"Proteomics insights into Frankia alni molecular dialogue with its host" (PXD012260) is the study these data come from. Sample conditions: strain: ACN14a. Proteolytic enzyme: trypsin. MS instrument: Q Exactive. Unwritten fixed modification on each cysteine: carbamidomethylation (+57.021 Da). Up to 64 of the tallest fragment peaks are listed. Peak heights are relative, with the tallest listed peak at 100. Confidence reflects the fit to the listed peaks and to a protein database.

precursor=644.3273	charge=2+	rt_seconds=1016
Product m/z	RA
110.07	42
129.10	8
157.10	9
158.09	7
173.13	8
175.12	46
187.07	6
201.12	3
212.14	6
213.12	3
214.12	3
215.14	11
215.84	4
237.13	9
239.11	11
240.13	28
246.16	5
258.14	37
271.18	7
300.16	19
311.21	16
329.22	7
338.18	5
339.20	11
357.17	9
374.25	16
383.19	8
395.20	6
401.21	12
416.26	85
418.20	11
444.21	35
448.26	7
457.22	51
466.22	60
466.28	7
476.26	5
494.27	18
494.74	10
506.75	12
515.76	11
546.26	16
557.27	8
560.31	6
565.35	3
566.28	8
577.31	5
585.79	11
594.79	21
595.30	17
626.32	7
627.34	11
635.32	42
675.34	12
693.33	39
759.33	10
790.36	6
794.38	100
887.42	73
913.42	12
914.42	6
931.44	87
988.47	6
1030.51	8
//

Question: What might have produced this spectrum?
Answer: {"VGTVHTFQGGER": 0.99}

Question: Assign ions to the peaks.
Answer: [(175.12, "y1+"), (418.20, "y4+"), (546.26, "y5+"), (693.33, "y6+"), (794.38, "y7+"), (931.44, "y8+"), (466.22, "y8++"), (1030.51, "y9+"), (515.76, "y9++"), (566.28, "y10++"), (594.79, "y11++"), (157.10, "b2+"), (258.14, "b3+"), (494.27, "b5+"), (557.27, "b11++"), (158.09, "y1-NH3+"), (913.42, "y8-H2O+"), (914.42, "y8-NH3+"), (457.22, "y8-H2O++"), (506.75, "y9-H2O++"), (585.79, "y11-H2O++"), (240.13, "b3-H2O+"), (339.20, "b4-H2O+"), (476.26, "b5-H2O+"), (577.31, "b6-H2O+"), (129.10, "a2+"), (466.28, "a5+"), (635.32, "precursor-H2O++"), (173.13, "internal TV-CO"), (201.12, "internal TV"), (237.13, "internal VH"), (239.11, "internal HT"), (338.18, "internal TVH"), (395.20, "internal GTVH"), (110.07, "immonium H")]
Another precursor seems to contribute: ADLTPDDADARK, charge 2, m/z 644.31; its peaks: b2+ 187.07, b3+ 300.16, y3+ 374.25, y5+ 560.31, y6+ 675.34, y7+ 790.36, y8+ 887.42, y9+ 988.47